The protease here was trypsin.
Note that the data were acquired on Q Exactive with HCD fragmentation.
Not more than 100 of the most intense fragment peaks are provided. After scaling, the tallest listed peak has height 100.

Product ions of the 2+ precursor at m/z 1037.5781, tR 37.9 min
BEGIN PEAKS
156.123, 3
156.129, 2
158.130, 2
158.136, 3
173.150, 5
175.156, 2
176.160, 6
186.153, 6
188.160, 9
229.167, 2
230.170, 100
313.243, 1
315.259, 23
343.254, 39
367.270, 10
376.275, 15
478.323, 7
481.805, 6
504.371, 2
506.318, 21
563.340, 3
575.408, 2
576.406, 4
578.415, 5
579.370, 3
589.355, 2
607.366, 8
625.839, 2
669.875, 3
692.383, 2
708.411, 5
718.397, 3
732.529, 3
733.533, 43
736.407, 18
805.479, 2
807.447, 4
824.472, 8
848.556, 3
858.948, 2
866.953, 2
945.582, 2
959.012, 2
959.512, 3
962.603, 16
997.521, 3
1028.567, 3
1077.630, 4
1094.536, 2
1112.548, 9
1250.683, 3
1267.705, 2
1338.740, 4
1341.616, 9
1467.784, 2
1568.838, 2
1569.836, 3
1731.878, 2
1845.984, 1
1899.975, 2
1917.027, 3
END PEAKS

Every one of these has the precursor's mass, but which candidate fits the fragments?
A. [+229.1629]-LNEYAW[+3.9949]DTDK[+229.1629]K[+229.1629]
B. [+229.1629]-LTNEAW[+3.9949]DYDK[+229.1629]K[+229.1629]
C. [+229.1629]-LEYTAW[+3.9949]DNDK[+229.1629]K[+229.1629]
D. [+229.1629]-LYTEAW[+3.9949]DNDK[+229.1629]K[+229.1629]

Chosen: D ([+229.1629]-LYTEAW[+3.9949]DNDK[+229.1629]K[+229.1629]). Ion types: b and y; matched: 6 for A, 6 for B, 15 for C and 18 for D.

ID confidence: 90%
Fragment assignments: y1 at 376.275, y2 at 733.533, y3 at 848.556, y4 at 962.603, y5 at 1077.630, y6 at 1267.705, y7 at 1338.740, y7^2 at 669.875, y8 at 1467.784, y9 at 1568.838, b1 at 343.254, b2 at 506.318, b3 at 607.366, b4 at 736.407, b5 at 807.447, b6 at 997.521, b7 at 1112.548, b9 at 1341.616, y4-NH3 at 945.582, y6-NH3 at 1250.683, y6-NH3^2 at 625.839, b3-H2O at 589.355, b4-H2O at 718.397, b7-H2O at 1094.536, a1 at 315.259, a2 at 478.323, a3 at 579.370, a4 at 708.411, prec-H2O^2 at 1028.567, intact tag at 230.170, y9+i at 1569.836